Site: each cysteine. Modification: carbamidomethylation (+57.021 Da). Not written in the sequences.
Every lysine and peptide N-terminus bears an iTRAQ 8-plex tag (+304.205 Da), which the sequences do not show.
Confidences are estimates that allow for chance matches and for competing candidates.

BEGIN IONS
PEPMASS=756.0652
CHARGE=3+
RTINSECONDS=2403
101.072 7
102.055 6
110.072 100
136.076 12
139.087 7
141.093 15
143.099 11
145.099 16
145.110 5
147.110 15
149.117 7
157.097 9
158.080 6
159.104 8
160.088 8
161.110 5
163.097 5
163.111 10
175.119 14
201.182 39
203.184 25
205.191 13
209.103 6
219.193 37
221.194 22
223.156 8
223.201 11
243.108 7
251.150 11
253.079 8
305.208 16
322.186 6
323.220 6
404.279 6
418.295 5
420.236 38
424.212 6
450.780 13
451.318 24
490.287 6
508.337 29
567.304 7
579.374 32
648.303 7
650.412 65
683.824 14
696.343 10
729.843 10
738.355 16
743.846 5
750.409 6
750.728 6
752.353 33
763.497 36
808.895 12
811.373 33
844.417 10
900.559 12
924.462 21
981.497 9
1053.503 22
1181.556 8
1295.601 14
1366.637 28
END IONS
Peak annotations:
| m/z | ion |
|---|---|
| 101.07 | imm Q |
| 102.06 | imm E |
| 110.07 | imm H |
| 209.10 | internal AH |
| 223.16 | internal HL-CO |
| 243.11 | internal QN |
| 251.15 | internal HL |
| 322.19 | internal AHL |
| 420.24 | b(1) |
| 450.78 | y(6)^2 |
| 451.32 | y(1) |
| 508.34 | y(2) |
| 567.30 | b(2) |
| 579.37 | y(3) |
| 650.41 | y(4) |
| 696.34 | b(3) |
| 743.85 | b(10)-NH3^2 |
| 752.35 | b(10)^2 |
| 763.50 | y(5) |
| 808.90 | b(11)^2 |
| 811.37 | b(4) |
| 844.42 | b(12)^2 |
| 900.56 | y(6) |
| 924.46 | b(5) |
| 1053.50 | b(6) |
| 1181.56 | b(7) |
| 1295.60 | b(8) |
| 1366.64 | b(9) |
Best match: DFEDLEQNAHLAAGK (confidence 0.99)
Chemical formula: C85[13C]14H156N26[15N]2O32
Calculated monoisotopic mass: 2265.1851 Da
Precursor error: -5.0 ppm
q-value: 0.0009
Precursor neutral mass: 2265.174 Da

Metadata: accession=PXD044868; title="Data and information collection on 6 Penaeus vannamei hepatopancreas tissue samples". Organism(s): Penaeus vannamei. Conditions of this sample: material: hepatopancreas; treatment: white spot syndrome virus infection; time: 12 h post infection. The peptides result from digestion with trypsin. Instrument = Q Exactive HF.